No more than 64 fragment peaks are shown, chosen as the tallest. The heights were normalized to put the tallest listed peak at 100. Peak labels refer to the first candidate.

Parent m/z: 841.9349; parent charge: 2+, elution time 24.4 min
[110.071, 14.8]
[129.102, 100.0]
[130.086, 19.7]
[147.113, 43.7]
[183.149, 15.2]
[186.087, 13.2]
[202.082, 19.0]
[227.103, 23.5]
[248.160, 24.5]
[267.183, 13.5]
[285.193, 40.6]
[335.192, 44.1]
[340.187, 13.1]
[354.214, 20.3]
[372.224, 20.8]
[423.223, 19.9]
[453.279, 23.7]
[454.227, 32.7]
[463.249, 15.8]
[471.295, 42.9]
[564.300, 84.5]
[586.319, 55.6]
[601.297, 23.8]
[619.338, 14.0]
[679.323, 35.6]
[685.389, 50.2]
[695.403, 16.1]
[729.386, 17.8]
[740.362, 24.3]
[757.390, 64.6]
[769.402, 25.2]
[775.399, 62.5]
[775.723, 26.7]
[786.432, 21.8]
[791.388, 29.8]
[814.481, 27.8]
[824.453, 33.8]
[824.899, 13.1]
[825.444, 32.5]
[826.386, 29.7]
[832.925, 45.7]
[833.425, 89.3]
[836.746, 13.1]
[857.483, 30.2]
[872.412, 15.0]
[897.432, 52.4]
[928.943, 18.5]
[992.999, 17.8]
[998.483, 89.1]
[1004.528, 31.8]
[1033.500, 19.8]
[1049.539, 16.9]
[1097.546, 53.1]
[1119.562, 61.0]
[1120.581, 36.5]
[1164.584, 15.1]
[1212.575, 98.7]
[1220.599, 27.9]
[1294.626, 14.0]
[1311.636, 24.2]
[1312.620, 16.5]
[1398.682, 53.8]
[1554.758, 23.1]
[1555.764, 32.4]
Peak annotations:
129.10  y1-H2O
130.09  y1-NH3
147.11  y1
248.16  y2
267.18  b3-H2O
285.19  b3
335.19  y3
354.21  b4-H2O
372.22  b4
453.28  b5-H2O
463.25  y4
471.30  b5
564.30  y5
586.32  b6
679.32  y6
685.39  b7
740.36  y14-H2O++
769.40  b8-NH3
786.43  b8
826.39  y7
832.93  parent-H2O++
833.43  parent-NH3++
857.48  b9
897.43  y8
998.48  y9
1004.53  b10
1097.55  y10
1119.56  b11
1212.58  y11
1220.60  b12
1294.63  y12-NH3
1311.64  y12
1398.68  y13
1554.76  y15
1555.76  y15 isotope
Top candidate: KGVSVDVTAFDTQSTK, firm, 99%
Modified residues: none
Intensity explained: 68%
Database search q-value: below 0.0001
Source protein: Peptidoglycan-binding lysin domain protein (Celly_0224, F0RH21)
Protein positions: 501-516
Protein's organism: Cellulophaga lytica
Residues whose order the peaks leave open: G2-V3

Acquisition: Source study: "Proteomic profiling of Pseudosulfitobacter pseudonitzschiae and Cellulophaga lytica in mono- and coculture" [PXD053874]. The study covers Cellulophaga lytica and Pseudosulfitobacter pseudonitzschiae. Experimental condition: material: cells from agar colonies; medium: RMAR agar (1.2% agar). Protease for the digest: trypsin. Fragment spectra were generated by HCD and measured on Orbitrap Exploris 480.